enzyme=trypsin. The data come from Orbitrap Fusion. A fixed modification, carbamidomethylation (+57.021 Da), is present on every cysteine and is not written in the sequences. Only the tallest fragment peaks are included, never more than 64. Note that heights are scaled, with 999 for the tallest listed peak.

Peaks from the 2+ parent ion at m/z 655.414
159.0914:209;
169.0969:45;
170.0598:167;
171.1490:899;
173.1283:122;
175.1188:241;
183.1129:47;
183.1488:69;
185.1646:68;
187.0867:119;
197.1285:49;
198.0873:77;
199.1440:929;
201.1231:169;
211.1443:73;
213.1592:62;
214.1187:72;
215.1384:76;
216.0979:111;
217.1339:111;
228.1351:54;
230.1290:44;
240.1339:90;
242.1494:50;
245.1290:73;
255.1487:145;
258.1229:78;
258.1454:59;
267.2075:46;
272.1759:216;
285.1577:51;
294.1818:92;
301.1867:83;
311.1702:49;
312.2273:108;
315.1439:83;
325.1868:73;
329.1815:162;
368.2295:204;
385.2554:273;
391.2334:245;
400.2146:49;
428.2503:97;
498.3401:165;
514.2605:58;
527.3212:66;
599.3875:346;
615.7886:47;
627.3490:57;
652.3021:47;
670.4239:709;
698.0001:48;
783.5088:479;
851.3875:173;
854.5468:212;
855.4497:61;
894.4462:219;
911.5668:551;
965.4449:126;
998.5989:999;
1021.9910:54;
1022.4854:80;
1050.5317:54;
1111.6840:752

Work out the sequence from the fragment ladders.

Given a precursor m/z of 655.414 and a charge of 2+, the neutral mass equals 1308.813 Da.

Starting from water plus a proton (19.018), the y series reads from the C-terminus:
y1 175.1188: +156.1010 = R
y3 385.2554: +210.1366 = a gap that could be L/I + P
y4 498.3401: +113.0847 = L/I
y5 599.3875: +101.0474 = T
y6 670.4239: +71.0364 = A
y7 783.5088: +113.0849 = L/I
y8 854.5468: +71.0380 = A
y9 911.5668: +57.0200 = G
y10 998.5989: +87.0321 = S
y11 1111.6840: +113.0851 = L/I
From the final y ion to the full peptide (MH+): 198.14 = a gap consistent with V + V

With a proton (1.007) as the starting point, the b ladder from the N-terminus reads:
b2 199.1440: +198.1367 = a gap consistent with V + V
b3 312.2273: +113.0833 = L/I
b? 527.3212: +215.0939 = a gap that could be N + T, or Q + S

From these steps alone: [gap 198.1367]LSGALATL[gap 210.1366]R. Leu and Ile weigh the same, so both are written L.

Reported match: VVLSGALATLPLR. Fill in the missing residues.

- VV: calculated 198.137, observed 198.1367
- PL: calculated 210.137, observed 210.1366
Its calculated mass is 1308.813 Da, and the precursor gives 1308.813.

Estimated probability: 99%
Peaks accounted for: 175.12 y1, 385.26 y3, 498.34 y4, 599.39 y5, 670.42 y6, 783.51 y7, 854.55 y8, 911.57 y9, 998.60 y10, 1111.68 y11, 199.14 b2, 312.23 b3, 527.32 b6, 368.23 y3-NH3, 171.15 a2, 173.13 int LS-CO, 183.11 int LS-H2O, 183.15 int LP-CO, 185.16 int VL-CO, 197.13 int TL-H2O, 198.09 int SGA-H2O, 201.12 int LS, 211.14 int LP, 213.16 int VL, 215.14 int TL, 216.10 int SGA, 240.13 int LSG-H2O, 242.15 int GAL, 258.15 int LSG, 329.18 int LSGA